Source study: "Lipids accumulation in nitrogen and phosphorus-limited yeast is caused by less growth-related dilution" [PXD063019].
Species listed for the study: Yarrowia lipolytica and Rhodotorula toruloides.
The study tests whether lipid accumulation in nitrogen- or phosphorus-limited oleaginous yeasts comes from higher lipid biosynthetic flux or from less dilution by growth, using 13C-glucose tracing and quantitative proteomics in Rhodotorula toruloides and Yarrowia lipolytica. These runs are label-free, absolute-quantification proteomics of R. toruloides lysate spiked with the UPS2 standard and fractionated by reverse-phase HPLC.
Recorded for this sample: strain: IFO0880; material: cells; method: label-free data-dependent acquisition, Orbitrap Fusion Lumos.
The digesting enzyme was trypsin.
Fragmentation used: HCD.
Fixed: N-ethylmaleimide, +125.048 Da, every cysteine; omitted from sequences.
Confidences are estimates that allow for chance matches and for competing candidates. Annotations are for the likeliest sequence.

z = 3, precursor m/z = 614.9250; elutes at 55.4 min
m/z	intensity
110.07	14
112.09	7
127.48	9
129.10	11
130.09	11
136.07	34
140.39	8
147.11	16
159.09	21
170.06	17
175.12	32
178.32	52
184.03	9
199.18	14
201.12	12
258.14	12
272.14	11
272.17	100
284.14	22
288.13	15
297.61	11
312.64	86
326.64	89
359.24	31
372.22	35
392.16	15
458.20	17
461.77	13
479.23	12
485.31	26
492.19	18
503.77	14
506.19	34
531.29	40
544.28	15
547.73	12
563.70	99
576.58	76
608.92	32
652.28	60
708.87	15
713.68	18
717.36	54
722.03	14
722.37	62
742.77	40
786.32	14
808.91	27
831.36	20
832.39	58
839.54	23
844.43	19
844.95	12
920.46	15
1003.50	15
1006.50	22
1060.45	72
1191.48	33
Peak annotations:
| m/z | ion |
|---|---|
| 175.12 | y1 +R |
| 359.24 | y3 +AI |
| 531.29 | y5 +GD |
| 717.36 | y6 +W |
| 832.39 | y7 +D |
| 1060.45 | y8 +C |
| 1191.48 | y9 +M |
| 786.32 | y13++ |
| 576.58 | y14+++ +R |
| 458.20 | b4 |
| 652.28 | b6 +GH |
| 326.64 | b6++ |
| 392.16 | b7++ +M |
| 506.19 | b8++ +C |
| 563.70 | b9++ +D |
| 742.77 | b12++ +WGD |
| 608.92 | precursor-H2O+++ |
| 110.07 | immonium H |
| 112.09 | immonium R-NH3 |
| 159.09 | immonium W |
ID: DRGEGHMCDWGDAIR
Chance of being right: 0.99
Mods: only the fixed ones | Formula: C75H111N25O26S2 | Calculated monoisotopic mass: 1841.7574 Da | Mass error: -2.3 ppm | Share of listed intensity explained: 50% | Order not fixed by the main ion series: G3-E4, G5-H6, G11-D12, A13-I14